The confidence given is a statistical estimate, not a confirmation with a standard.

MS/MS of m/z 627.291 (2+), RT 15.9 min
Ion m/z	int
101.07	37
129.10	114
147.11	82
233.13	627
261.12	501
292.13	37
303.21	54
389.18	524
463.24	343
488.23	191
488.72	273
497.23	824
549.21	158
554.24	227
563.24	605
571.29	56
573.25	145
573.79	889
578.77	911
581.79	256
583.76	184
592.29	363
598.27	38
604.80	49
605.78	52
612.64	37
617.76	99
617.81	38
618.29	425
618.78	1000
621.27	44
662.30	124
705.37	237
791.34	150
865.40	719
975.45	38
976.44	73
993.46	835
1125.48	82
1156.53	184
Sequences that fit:
- PYQC(cam)IEC(cam)RK: 0.99
Mods: carbamidomethylation on C4 and carbamidomethylation on C7; Intensity explained: 78%; Bond coverage: 8 of 8; Measured neutral mass: 1252.567 Da
Explained peaks: 101.07 -> imm Q, 129.10 -> y1-18, 147.11 -> y1, 233.13 -> a2, 261.12 -> b2, 292.13 -> YQ internal, 303.21 -> y2, 389.18 -> b3, 463.24 -> y3, 488.23 -> y7-18^2+, 488.72 -> y7-17^2+, 497.23 -> y7^2+, 549.21 -> b4, 554.24 -> b8^2+, 578.77 -> y8^2+, 592.29 -> y4, 618.29 -> precursor-18^2+, 618.78 -> precursor-17^2+, 662.30 -> b5, 705.37 -> y5, 791.34 -> b6, 865.40 -> y6, 975.45 -> y7-18, 976.44 -> y7-17, 993.46 -> y7, 1156.53 -> y8

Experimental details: Experimental condition: run type: standard. Fragmentation by HCD. Sample: chemically synthesised peptides.